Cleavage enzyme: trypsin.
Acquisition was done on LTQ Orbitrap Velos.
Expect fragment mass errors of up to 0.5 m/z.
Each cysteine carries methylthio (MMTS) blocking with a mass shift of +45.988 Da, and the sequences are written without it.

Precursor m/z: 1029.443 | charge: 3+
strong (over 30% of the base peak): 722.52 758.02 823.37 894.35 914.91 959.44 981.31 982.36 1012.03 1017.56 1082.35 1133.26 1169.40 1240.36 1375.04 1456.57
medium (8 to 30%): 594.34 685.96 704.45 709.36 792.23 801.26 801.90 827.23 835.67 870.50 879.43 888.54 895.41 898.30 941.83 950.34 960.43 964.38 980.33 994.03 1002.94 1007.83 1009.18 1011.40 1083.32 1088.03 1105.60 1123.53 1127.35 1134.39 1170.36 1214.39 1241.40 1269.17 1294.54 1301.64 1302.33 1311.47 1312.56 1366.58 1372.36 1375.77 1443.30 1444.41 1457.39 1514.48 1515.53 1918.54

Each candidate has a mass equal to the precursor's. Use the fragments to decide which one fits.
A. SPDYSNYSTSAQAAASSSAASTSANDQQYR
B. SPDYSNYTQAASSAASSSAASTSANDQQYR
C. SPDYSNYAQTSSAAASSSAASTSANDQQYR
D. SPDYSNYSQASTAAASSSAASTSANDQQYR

C
Ion matches (b and y): 16 for A, 17 for B, 19 for C and 16 for D.

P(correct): 99%
Assigned peaks: 981.31 y8; 823.37 y6; 894.35 y7; 1240.36 y11; 959.44 b20^2; 758.02 b15^2; 914.91 b19-18^2; 1082.35 y9; 1169.40 y10; 1375.04 b28^2; 1456.57 b29^2; 982.36 y8 iso1; 1088.03 b23-18^2; 594.34 y4; 1170.36 y10 iso1; 950.34 b20-18^2; 1372.36 b13; 1002.94 b21^2; 1127.35 b10; 895.41 y7 iso1; 994.03 b21-18^2; 801.26 b16^2; 898.30 b8; 1083.32 y9 iso1; 1009.18 b9-17; 709.36 y5; 827.23 b7; 980.33 y20^2; 1514.48 b15; 879.43 b18-18^2; 1311.47 y12; 792.23 b16-18^2; 1515.53 b15 iso1; 964.38 y8-17; 1269.17 y25^2; 1123.53 b24-18^2; 1241.40 y11 iso1; 1294.54 y12-17; 1214.39 b11; 888.54 b18^2